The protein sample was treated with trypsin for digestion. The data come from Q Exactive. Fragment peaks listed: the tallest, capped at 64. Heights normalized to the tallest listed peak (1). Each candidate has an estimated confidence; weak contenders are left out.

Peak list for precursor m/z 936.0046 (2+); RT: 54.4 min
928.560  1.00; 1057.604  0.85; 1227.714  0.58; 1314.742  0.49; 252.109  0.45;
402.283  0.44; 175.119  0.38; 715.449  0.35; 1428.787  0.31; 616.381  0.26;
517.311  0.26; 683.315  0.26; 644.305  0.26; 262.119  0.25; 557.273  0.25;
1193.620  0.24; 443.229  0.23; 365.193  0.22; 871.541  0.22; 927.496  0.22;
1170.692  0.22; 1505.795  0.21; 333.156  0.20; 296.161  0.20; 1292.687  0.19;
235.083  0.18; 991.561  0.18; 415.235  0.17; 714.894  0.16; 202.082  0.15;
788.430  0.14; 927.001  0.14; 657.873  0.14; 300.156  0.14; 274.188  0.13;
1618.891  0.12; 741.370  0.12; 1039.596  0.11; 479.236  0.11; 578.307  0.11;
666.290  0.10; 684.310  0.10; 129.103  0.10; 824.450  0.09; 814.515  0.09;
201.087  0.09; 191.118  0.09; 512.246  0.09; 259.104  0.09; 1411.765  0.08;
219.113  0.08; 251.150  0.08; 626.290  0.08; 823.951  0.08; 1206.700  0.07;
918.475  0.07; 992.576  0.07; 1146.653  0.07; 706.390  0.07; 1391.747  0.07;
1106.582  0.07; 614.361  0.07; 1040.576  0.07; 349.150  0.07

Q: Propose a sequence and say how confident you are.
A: [Gln->pyro-Glu]-QIAFNSGLEGGVVVDKVR
Confidence: very strong
Also possible: none in contention

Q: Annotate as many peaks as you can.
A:
* 928.560 = y9
* 1057.604 = y10
* 1227.714 = y12
* 1314.742 = y13
* 402.283 = y3
* 175.119 = y1
* 715.449 = y6
* 1428.787 = y14
* 616.381 = y5
* 517.311 = y4
* 683.315 = b7-H2O
* 644.305 = b6
* 262.119 = int. FN
* 557.273 = b5
* 443.229 = b4
* 871.541 = y8
* 927.496 = p-NH3(2+)
* 1170.692 = y11
* 333.156 = int. AFN
* 296.161 = b3
* 415.235 = a4
* 714.894 = y14(2+)
* 202.082 = int. NS
* 788.430 = y15(2+)
* 927.001 = p-H2O(2+)
* 657.873 = y13(2+)
* 300.156 = int. GLE
* 274.188 = y2
* 1039.596 = y10-H2O
* 824.450 = y16(2+)+i
* 814.515 = y7
* 191.118 = int. AF-CO
* 259.104 = int. NSG
* 1411.765 = y14-NH3
* 219.113 = int. AF
* 626.290 = b6-H2O
* 823.951 = y16(2+)
* 614.361 = y12(2+)
* 1040.576 = y10-NH3
* 349.150 = int. FNS

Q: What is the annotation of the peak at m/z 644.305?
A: The peak at m/z 644.305 is the ion b6, which here means the first 6 residues (QIAFNS), charge 1+.

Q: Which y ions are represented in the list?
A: y1, y2, y3, y4, y5, y6, y7, y8, y9, y10, y11, y12, y13, y14, y15 and y16.